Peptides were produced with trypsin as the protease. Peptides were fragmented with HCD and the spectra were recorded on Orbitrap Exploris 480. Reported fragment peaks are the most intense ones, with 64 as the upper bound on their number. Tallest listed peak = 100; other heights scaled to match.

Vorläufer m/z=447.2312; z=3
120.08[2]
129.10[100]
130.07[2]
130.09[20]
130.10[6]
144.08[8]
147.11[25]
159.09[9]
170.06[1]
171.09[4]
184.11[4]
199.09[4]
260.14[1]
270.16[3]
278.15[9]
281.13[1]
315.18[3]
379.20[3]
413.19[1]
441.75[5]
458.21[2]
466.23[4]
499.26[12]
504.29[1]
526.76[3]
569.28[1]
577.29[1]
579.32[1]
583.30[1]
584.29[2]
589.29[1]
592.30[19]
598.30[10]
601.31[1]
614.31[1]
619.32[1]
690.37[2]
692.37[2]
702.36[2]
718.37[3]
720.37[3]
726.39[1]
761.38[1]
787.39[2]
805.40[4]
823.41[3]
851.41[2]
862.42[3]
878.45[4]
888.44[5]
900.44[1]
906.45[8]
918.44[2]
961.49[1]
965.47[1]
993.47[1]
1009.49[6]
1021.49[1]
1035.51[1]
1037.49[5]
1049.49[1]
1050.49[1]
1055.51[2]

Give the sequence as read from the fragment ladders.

Precursor m/z 447.2312, charge 3+, neutral mass 1338.672 Da.

In the y series, reading runs from the C-terminus and begins at water plus a proton (19.018):
y1 147.11: +128.09 = K
y2 278.15: +131.04 = M
y3 379.20: +101.05 = T
y4 466.23: +87.03 = S
y5 579.32: +113.09 = L/I
y6 726.39: +147.07 = F
Step from the final y ion to the whole peptide (MH+): 613.29 = residues left unassigned

For the b series, read from the N-terminus and start from a proton (1.007):
b 614.31: +613.30 = residues left unassigned
b 761.38: +147.07 = F
b 961.49: +200.11 = a gap that may be L/I + S, or T + V (this step gives no order)
(MH+ - H2O) less the final b ion: 360.18 = residues left unassigned

What the steps support is [613.30 Da]FLSTMK; they leave the rest open. L stands for leucine or isoleucine, which have the same mass.

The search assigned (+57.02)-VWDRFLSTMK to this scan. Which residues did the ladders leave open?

613.30 Da is (+57.02)-VWDR, whose residues add up to 613.297.
Its calculated mass is 1338.675 Da, and the precursor gives 1338.672.

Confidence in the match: strong
Assigned peaks:
imm. F 120.08
a1 129.10
y1-NH3 130.09
y1 147.11
imm. W 159.09
y2-H2O 260.14
y2 278.15
a2 315.18
y3 379.20
y7(2+) 441.75
WDR internal 458.21
y4 466.23
y8(2+) 499.26
RFLS internal 504.29
y5 579.32
y9-H2O(2+) 583.30
y9(2+) 592.30
b4 614.31
y6 726.39
b5 761.38
b7 961.49